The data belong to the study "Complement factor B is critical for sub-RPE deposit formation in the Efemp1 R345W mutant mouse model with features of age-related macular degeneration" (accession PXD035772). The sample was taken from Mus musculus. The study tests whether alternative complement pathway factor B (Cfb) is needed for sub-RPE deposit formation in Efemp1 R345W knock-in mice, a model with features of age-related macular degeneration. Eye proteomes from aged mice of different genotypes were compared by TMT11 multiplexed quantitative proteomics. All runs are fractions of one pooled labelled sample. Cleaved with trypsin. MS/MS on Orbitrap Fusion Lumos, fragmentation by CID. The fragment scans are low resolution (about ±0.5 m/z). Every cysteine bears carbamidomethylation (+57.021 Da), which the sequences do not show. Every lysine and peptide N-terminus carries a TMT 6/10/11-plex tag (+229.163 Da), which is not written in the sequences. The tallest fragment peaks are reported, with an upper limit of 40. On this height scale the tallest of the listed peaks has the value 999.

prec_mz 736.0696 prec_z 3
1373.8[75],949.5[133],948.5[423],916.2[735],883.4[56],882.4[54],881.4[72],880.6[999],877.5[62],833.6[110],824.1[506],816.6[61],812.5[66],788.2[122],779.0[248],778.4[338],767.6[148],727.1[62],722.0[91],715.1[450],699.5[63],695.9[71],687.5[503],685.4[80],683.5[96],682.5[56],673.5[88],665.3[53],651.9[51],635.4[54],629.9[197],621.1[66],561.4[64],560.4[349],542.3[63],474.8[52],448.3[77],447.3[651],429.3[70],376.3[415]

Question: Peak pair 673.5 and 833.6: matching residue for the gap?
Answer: The peaks are 160.1 apart, matching cysteine (C) with carbamidomethylation with residue mass 160.0.

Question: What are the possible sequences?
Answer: YEIQNAPEQACLLAK, confident, 99%

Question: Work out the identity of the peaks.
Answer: y1 = 376.3; y2 = 447.3; y3 = 560.4; y4 = 673.5; y5 = 833.6; y9^2+ = 629.9; y10^2+ = 665.3; b3 = 635.4; b5 = 877.5; b6 = 948.5; b6^2+ = 474.8; b9^2+ = 651.9; b10 = 1373.8; b10^2+ = 687.5; b11^2+ = 767.6; b12^2+ = 824.1; b13^2+ = 880.6; b14^2+ = 916.2; y2-18 = 429.3; y3-18 = 542.3; y2 13C = 448.3; y3 13C = 561.4; b6 13C = 949.5